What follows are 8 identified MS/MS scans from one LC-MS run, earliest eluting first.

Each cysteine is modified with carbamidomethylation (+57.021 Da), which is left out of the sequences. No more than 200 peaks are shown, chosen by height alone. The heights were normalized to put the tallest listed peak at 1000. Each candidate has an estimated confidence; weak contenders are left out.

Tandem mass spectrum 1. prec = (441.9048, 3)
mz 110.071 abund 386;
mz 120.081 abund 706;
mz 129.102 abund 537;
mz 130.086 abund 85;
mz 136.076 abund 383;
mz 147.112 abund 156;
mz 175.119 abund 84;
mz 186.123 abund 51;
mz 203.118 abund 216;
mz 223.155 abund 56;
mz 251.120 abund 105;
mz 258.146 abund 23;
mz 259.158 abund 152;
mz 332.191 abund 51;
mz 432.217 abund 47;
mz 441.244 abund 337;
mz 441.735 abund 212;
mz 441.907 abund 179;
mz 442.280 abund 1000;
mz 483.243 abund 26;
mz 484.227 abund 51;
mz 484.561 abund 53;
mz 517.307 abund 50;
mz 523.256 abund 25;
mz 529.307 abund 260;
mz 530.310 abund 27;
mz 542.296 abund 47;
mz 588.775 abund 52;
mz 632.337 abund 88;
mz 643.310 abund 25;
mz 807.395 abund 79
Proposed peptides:
1) TRTLGYDGKGQK, fairly high
Calculated monoisotopic mass: 1322.6943 Da
Explained peaks: y(1) at 147.112, y(3) at 332.191, y(5) at 517.307, y(5) 2+ at 259.158, y(6) at 632.337, b(5) at 529.307, b(7) at 807.395, y(1)-H2O at 129.102, y(1)-NH3 at 130.086, y(2)-NH3 at 258.146, prec 3+ at 441.907, Imm-Y at 136.076, b(5) isotope at 530.310

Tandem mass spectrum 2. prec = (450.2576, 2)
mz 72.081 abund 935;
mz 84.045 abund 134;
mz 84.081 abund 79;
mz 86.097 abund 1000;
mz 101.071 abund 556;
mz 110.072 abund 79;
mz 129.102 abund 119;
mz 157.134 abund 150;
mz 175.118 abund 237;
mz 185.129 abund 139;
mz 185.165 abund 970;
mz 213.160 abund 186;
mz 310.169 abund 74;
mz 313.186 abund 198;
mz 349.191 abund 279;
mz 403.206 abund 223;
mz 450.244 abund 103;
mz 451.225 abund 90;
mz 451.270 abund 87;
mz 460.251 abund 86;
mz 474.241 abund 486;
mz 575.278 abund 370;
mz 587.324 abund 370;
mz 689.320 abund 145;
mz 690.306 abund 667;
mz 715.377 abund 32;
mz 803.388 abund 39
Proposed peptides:
1) LAQLAGNGR, high
Calculated monoisotopic mass: 898.4985 Da
Explained peaks: y(1) at 175.118, y(4) at 403.206, y(5) at 474.241, y(6) at 587.324, y(7) at 715.377, b(2) at 185.129, b(3) at 313.186, a(2) at 157.134, Imm-Q-NH3 at 84.045, Imm-L/I at 86.097, Imm-Q at 101.071

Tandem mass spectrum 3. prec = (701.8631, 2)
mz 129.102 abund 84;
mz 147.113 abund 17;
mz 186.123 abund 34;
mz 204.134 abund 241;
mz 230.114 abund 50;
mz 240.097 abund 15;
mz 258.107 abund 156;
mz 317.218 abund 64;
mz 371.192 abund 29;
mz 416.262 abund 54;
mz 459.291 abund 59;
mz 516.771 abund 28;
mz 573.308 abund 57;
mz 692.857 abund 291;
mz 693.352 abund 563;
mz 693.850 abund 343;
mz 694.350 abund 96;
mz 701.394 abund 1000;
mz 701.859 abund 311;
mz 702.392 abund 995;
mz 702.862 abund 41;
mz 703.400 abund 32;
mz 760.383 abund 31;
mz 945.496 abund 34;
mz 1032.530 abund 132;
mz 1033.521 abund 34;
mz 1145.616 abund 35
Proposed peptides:
1) QEISGKDADAALGK, high
Calculated monoisotopic mass: 1401.7100 Da
Explained peaks: y(1) at 147.113, y(2) at 204.134, y(3) at 317.218, y(5) at 459.291, y(8) at 760.383, y(10) at 945.496, y(11) at 1032.530, y(11) 2+ at 516.771, y(12) at 1145.616, y(12) 2+ at 573.308, b(2) at 258.107, b(3) at 371.192, y(1)-H2O at 129.102, y(2)-H2O at 186.123, b(2)-H2O at 240.097, a(2) at 230.114, prec-H2O 2+ at 692.857, prec-NH3 2+ at 693.352, prec 2+ at 701.859, prec-NH3 2+ isotope at 693.850, prec-NH3 2+ 2nd isotope at 694.350

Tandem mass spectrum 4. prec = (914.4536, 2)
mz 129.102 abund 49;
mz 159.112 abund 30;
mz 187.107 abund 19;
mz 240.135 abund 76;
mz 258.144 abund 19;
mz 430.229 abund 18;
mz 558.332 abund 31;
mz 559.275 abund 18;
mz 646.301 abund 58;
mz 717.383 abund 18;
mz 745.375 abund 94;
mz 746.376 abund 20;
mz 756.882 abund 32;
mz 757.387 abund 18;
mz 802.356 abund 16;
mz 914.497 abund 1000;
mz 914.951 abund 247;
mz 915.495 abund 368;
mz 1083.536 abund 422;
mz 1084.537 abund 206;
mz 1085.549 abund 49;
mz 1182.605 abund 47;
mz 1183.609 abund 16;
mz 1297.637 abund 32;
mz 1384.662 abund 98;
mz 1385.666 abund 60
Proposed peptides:
1) SVEKSDVPALQNCPQR, fairly high
Calculated monoisotopic mass: 1826.8945 Da
Explained peaks: y(6) at 802.356, y(9) at 1083.536, y(10) at 1182.605, y(11) at 1297.637, y(12) at 1384.662, y(13) 2+ at 756.882, b(2) at 187.107, b(6) at 646.301, b(7) at 745.375, a(2) at 159.112, int EK-H2O at 240.135, int EK at 258.144, int KSDV at 430.229, b(7) isotope at 746.376, y(13) 2+ isotope at 757.387, y(9) isotope at 1084.537, y(9) 2nd isotope at 1085.549, y(10) isotope at 1183.609, y(12) isotope at 1385.666

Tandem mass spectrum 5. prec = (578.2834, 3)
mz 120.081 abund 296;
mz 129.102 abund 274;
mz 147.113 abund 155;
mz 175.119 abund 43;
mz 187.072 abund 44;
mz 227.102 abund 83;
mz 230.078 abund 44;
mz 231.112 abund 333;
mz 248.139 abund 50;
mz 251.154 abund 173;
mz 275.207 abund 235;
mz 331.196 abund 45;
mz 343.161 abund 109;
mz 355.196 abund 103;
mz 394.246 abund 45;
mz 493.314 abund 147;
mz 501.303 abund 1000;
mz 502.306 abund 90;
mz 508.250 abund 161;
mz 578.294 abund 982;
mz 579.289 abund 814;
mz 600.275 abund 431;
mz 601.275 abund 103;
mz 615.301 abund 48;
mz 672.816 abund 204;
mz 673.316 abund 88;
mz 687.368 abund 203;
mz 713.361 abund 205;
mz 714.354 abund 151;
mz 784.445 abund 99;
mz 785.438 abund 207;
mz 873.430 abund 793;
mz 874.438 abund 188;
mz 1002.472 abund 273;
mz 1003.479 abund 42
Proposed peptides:
1) QFLDNLEGEADPEKK, high
Calculated monoisotopic mass: 1731.8315 Da
Explained peaks: y(1) at 147.113, y(2) at 275.207, y(4) at 501.303, y(4) 2+ at 251.154, y(6) at 687.368, y(8) at 873.430, y(9) at 1002.472, y(11) 2+ at 615.301, y(12) 2+ at 672.816, y(1)-H2O at 129.102, b(5)-H2O at 600.275, b(6)-H2O at 713.361, a(2) at 248.139, int EG at 187.072, int PE at 227.102, int DN at 230.078, int LDN at 343.161, int PEK at 355.196, Imm-F at 120.081, y(4) isotope at 502.306, b(5)-H2O isotope at 601.275, y(12) 2+ isotope at 673.316, y(8) isotope at 874.438, y(9) isotope at 1003.479

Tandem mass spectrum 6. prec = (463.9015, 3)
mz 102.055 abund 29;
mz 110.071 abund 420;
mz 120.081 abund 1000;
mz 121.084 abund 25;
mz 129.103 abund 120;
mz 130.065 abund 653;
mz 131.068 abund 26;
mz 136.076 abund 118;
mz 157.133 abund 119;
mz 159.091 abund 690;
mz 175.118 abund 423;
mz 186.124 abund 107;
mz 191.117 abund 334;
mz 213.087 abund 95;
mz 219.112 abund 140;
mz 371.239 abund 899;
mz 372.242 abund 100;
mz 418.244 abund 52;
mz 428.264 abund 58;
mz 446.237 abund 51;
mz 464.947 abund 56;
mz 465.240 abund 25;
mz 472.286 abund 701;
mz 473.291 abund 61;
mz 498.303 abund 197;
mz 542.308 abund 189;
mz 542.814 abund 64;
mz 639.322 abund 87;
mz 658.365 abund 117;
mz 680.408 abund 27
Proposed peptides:
1) FAGGLGNDWTPVR, high
Calculated monoisotopic mass: 1388.6837 Da
Explained peaks: y(1) at 175.118, y(3) at 371.239, y(3) 2+ at 186.124, y(4) at 472.286, y(5) at 658.365, b(2) at 219.112, b(5) at 446.237, a(2) at 191.117, a(5) at 418.244, Imm-F at 120.081, Imm-W at 159.091, Imm-F isotope at 121.084, y(3) isotope at 372.242, y(4) isotope at 473.291

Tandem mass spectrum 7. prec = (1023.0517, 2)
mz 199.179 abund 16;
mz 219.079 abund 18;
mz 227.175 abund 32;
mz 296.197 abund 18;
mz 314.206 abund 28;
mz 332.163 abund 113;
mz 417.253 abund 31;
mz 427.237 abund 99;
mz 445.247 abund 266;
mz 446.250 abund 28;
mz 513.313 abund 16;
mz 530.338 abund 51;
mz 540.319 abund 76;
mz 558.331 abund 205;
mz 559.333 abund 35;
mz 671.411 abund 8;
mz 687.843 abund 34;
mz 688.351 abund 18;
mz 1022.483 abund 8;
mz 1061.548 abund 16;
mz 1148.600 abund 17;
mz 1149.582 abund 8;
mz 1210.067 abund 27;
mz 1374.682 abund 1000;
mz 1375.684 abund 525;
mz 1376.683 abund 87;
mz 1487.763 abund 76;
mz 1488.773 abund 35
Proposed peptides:
1) IISMLIPESGSQILTASER, fairly high
Calculated monoisotopic mass: 2044.0874 Da
Explained peaks: y(10) at 1061.548, y(13) at 1374.682, y(13) 2+ at 687.843, y(14) at 1487.763, b(2) at 227.175, b(3) at 314.206, b(4) at 445.247, b(5) at 558.331, b(6) at 671.411, b(3)-H2O at 296.197, b(4)-H2O at 427.237, b(5)-H2O at 540.319, a(2) at 199.179, a(4) at 417.253, a(5) at 530.338, int SM at 219.079, int ISM at 332.163, b(4) isotope at 446.250, b(5) isotope at 559.333, y(13) isotope at 1375.684, y(13) 2nd isotope at 1376.683, y(14) isotope at 1488.773

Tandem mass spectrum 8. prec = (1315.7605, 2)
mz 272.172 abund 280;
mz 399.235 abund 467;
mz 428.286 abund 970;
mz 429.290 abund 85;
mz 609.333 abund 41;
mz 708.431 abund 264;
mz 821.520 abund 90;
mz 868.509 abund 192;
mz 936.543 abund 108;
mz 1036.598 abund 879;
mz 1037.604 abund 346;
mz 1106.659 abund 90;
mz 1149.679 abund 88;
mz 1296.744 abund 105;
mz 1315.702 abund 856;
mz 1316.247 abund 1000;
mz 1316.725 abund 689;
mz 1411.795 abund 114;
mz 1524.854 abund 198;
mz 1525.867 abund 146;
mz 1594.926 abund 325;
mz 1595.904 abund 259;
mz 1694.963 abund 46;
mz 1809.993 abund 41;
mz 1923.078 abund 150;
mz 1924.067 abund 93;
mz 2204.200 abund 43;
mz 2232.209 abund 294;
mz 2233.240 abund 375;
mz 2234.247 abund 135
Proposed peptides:
1) NKGVPLVLDAVIDFLPAPTEIPAIK, fairly high
Calculated monoisotopic mass: 2629.5095 Da
Explained peaks: y(4) at 428.286, y(8) at 868.509, y(10) at 1036.598, y(11) at 1149.679, y(12) at 1296.744, y(13) at 1411.795, y(14) at 1524.854, y(16) at 1694.963, y(17) at 1809.993, y(18) at 1923.078, b(4) at 399.235, b(7) at 708.431, b(8) at 821.520, b(9) at 936.543, b(11) at 1106.659, b(15) at 1594.926, a(3) at 272.172, y(4) isotope at 429.290, y(10) isotope at 1037.604, y(14) isotope at 1525.867, y(18) isotope at 1924.067

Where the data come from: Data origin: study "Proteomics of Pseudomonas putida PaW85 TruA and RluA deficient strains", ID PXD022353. Sample source (organism): Pseudomonas putida KT2440. Sample conditions: strain: PaW85 (KT2440 isogenic); material: whole cells; genotype: truA deletion; medium: M9 glucose + casamino acids; time: mid-log phase. Enzyme: trypsin. Analysis was carried out on LTQ Orbitrap XL.